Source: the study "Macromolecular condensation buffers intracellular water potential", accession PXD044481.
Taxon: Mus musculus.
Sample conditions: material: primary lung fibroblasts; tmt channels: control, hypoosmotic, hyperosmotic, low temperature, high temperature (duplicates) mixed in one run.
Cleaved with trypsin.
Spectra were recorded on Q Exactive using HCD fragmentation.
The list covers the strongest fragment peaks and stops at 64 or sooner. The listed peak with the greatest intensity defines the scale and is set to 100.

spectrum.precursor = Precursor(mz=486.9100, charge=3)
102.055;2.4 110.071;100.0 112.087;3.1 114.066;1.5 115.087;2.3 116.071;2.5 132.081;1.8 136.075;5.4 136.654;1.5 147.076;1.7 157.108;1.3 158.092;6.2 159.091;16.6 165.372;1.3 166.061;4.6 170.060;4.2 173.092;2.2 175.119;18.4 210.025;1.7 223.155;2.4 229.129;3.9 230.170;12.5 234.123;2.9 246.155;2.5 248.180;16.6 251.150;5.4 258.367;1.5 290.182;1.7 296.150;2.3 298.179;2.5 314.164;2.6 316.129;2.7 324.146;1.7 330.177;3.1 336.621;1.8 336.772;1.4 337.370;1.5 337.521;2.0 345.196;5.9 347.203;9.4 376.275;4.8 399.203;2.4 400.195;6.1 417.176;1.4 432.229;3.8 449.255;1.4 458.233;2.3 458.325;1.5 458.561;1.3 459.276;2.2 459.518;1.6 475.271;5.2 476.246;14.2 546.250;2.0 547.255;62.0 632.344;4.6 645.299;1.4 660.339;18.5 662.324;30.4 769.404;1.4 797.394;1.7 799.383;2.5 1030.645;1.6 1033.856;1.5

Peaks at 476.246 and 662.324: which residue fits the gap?
The observed gap, 186.078, agrees with the residue mass of tryptophan (W), 186.079.

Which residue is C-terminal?
It is arginine (R).

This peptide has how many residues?
Residue count: 10.

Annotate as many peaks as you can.
175.119 [y1] | 246.155 [y2] | 347.203 [y3] | 476.246 [y4] | 662.324 [y5] | 799.383 [y6] | 400.195 [y6^2+] | 345.196 [b1] | 432.229 [b2] | 547.255 [b3] | 660.339 [b4] | 797.394 [b5] | 399.203 [b5^2+] | 157.108 [y1-H2O] | 158.092 [y1-NH3] | 229.129 [y2-NH3] | 330.177 [y3-NH3] | 458.233 [y4-H2O] | 645.299 [y5-NH3] | 632.344 [a4] | 769.404 [a5] | 173.092 [int(TA)] | 223.155 [int(LH-CO)] | 251.150 [int(LH)] | 296.150 [int(HW-CO)] | 316.129 [int(WE)] | 324.146 [int(HW)] | 417.176 [int(WET)] | 102.055 [immonium E] | 110.071 [immonium H] | 112.087 [immonium R-NH3] | 159.091 [immonium W] | 230.170 [tag ion]

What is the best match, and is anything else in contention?
(+229.16)-DSDLHWETAR (prob. 99%)

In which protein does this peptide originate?
Nephronectin (Npnt, Q91V88), residues 436 to 445.

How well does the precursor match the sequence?
Using the theoretical m/z of 486.9107, one obtains an error of -1.4 ppm.

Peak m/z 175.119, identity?
m/z 175.119 is labelled y1, which refers to the last residue (R), charge 1+.